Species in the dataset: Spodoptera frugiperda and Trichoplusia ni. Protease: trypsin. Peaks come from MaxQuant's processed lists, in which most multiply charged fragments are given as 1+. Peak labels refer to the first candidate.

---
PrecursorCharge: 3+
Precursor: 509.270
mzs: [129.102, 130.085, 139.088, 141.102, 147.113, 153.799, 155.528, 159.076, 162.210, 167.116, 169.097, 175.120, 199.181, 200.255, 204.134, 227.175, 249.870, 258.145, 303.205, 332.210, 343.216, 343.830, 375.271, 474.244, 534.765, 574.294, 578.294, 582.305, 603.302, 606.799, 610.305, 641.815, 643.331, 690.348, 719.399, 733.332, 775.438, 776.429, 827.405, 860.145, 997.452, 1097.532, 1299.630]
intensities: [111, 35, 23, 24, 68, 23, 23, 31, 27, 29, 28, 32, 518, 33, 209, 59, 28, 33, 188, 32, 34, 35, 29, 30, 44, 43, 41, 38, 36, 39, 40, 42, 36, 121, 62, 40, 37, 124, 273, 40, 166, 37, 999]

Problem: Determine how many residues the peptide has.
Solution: 16 residues long.

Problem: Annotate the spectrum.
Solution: 147.113 (y(1)), 204.134 (y(2)), 303.205 (y(3)), 603.302 (y(6)), 690.348 (y(7)), 827.405 (y(8)), 534.765 (y(11)^2+), 578.294 (y(12)^2+), 606.799 (y(13)^2+), 1299.630 (y(14)), 227.175 (b(2)), 129.102 (y(1)-H2O), 130.085 (y(1)-NH3), 641.815 (y(14)-NH3^2+), 199.181 (a(2)), 159.076 (int SA), 258.145 (int ISG)

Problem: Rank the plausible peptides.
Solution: LISGSAGLHSANDVGK 99%

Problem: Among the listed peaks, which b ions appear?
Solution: b2.

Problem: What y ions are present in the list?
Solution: y1, y2, y3, y6, y7, y8, y11, y12, y13 and y14.

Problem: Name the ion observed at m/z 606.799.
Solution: It is y(13)^2+ at m/z 606.799: the last 13 residues (GSAGLHSANDVGK), charge 2+.

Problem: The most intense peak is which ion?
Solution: m/z 1299.630 represents y(14), namely the last 14 residues (SGSAGLHSANDVGK), charge 1+.